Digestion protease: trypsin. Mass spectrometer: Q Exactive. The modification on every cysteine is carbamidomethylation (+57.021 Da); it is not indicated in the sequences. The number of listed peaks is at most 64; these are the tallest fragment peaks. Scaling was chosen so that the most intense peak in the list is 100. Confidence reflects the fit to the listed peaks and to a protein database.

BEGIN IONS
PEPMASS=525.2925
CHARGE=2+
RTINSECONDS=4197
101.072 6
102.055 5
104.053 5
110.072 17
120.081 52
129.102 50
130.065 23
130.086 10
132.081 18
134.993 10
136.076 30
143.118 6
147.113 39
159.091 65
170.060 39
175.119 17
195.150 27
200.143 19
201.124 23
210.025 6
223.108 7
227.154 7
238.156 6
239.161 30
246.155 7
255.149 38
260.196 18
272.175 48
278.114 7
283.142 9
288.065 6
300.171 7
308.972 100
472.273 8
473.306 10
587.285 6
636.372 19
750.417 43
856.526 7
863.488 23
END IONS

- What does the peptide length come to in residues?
  It contains 9 residues.

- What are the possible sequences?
  * WLNYGGVIK: very high

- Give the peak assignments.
  159.091 = immonium W | 129.102 = y1-H2O+ | 272.175 = a2+ | 750.417 = y7+ | 147.113 = y1+ | 136.076 = immonium Y | 863.488 = y8+ | 636.372 = y6+ | 260.196 = y2+ | 473.306 = y5+ | 130.086 = y1-NH3+ | 300.171 = b2+ | 278.114 = int(YGG)

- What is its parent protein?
  DNA primase small subunit (PRIM1, P49642), residues 29 to 37.

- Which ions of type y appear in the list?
  y1, y2, y5, y6, y7 and y8.